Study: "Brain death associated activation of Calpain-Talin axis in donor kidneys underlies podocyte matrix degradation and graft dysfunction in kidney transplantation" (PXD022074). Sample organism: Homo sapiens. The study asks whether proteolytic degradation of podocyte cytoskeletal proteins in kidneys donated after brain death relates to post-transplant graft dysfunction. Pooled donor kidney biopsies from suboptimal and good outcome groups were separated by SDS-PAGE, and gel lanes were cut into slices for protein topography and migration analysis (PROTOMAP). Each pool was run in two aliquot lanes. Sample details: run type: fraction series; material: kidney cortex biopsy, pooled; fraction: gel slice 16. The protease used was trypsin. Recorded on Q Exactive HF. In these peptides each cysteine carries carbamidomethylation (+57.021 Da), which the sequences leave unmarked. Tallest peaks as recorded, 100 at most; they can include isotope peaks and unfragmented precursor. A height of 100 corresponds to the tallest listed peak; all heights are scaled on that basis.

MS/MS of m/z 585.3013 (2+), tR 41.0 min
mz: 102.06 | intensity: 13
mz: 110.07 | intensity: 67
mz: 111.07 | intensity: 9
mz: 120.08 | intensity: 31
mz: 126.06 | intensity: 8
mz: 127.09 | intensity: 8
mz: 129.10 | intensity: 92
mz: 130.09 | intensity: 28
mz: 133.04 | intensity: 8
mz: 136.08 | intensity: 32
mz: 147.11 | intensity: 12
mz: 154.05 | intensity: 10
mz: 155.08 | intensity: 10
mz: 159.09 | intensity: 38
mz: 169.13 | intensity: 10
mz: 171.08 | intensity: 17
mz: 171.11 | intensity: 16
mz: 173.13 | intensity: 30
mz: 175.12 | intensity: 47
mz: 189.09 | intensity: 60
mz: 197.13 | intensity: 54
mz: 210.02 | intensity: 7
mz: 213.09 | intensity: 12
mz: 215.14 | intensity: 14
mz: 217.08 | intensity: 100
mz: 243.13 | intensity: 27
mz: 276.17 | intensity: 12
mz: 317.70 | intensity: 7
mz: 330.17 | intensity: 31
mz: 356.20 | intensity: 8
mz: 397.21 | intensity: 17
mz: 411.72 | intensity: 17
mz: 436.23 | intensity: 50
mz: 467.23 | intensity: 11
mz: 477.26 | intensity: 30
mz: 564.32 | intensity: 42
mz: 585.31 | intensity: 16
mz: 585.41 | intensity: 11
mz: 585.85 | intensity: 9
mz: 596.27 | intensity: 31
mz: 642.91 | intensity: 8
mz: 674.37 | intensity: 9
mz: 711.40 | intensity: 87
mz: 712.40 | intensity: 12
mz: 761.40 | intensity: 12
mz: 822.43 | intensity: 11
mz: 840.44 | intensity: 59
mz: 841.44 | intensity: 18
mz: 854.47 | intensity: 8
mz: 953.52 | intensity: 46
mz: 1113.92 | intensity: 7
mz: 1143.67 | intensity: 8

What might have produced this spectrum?
SELEFKFNR
ID confidence: 99%

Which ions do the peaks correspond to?
102.06 (Imm-E) | 120.08 (Imm-F) | 175.12 (y1) | 189.09 (a2) | 215.14 (int. EL-CO) | 217.08 (b2) | 243.13 (int. EL) | 276.17 (int. FK) | 330.17 (b3) | 356.20 (y5++) | 411.72 (y6-H2O++) | 436.23 (y3) | 477.26 (y7++) | 564.32 (y4) | 711.40 (y5) | 712.40 (y5 isotope) | 822.43 (y6-H2O) | 840.44 (y6) | 841.44 (y6 isotope) | 953.52 (y7)